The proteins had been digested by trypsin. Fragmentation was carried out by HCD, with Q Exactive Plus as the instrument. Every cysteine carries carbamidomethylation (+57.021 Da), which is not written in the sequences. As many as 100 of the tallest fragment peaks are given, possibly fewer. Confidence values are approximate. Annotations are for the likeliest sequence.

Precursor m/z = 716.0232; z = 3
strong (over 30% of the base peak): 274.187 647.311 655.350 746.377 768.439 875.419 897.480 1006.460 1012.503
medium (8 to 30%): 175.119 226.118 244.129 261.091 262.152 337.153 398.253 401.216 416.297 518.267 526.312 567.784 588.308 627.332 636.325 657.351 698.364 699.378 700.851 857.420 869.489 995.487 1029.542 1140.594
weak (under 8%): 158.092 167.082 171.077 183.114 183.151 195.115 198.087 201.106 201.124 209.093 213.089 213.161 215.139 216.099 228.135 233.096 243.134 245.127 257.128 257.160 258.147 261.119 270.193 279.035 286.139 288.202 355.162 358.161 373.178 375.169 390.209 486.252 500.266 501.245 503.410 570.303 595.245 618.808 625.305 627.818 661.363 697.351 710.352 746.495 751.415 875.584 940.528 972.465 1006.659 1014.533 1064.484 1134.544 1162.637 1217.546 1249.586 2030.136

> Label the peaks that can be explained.
y1+ 175.119, y2+ 262.152, y3+ 390.209, y4+ 518.267, y5+ 647.311, y6+ 746.377, y7+ 875.419, y8+ 1006.460, y9+ 1134.544, y9++ 567.784, y10+ 1249.586, y10++ 625.305, y16++ 995.487, b2+ 270.193, b3+ 398.253, b4+ 526.312, b5+ 655.350, b6+ 768.439, b7+ 897.480, b8+ 1012.503, b9+ 1140.594, b10++ 636.325, b11++ 700.851, y1-NH3+ 158.092, y2-NH3+ 245.127, y3-NH3+ 373.178, y4-H2O+ 500.266, y4-NH3+ 501.245, y7-H2O+ 857.420, b6-NH3+ 751.415, b10-NH3++ 627.818, a7+ 869.489, prec-NH3+++ 710.352, int(QS-H2O) 198.087, int(EL-CO) 215.139, int(QS) 216.099, int(ME-CO) 233.096, int(EL) 243.134, int(DK) 244.129, int(ME) 261.091, int(LED) 358.161, int(DKM) 375.169

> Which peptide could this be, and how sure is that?
RLQQELEDKMEVEQQSR [0.99]

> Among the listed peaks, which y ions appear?
y1, y2, y3, y4, y5, y6, y7, y8, y9, y10 and y16.

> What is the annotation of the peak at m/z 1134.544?
mz=1134.544; ion=y9+; description=the last 9 residues (KMEVEQQSR), charge 1+